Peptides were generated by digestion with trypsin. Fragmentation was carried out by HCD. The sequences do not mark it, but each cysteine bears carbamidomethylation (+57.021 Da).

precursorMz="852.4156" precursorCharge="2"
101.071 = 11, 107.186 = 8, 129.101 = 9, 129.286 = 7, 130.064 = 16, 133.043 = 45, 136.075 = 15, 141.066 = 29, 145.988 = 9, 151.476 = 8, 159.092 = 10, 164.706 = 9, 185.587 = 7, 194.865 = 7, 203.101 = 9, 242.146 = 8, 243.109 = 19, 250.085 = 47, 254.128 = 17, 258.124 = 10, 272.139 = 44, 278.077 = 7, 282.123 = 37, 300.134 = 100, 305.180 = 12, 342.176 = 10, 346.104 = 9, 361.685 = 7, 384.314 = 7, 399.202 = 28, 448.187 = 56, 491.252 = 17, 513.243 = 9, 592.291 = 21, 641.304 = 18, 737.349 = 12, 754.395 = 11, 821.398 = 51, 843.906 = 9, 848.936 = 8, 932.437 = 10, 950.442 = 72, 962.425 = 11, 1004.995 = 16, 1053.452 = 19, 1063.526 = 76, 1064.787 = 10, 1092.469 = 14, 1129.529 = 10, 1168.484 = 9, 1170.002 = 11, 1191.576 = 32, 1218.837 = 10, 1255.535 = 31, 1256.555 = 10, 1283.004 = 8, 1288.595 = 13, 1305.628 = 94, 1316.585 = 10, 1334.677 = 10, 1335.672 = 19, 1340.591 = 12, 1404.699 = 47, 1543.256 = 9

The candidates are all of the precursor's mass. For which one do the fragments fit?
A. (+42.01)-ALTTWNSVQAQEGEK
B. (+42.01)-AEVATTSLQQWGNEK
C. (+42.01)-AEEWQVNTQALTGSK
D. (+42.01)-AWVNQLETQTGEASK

D fits best. b and y ions matched to peaks: 0 for A, 0 for B, 0 for C and 14 for D.

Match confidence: confident, 99%
Labelled peaks:
mz,ion
101.071,immonium Q
129.101,y1-H2O+
159.092,immonium W
243.109,int. NQ
272.139,a2+
282.123,b2-H2O+
300.134,b2+
305.180,y3+
342.176,int. VNQ
399.202,b3+
491.252,y5+
513.243,b4+
592.291,y6+
641.304,b5+
754.395,b6+
821.398,y8+
843.906,prec-NH3++
932.437,y9-H2O+
950.442,y9+
1063.526,y10+
1191.576,y11+
1288.595,y12-NH3+
1305.628,y12+
1404.699,y13+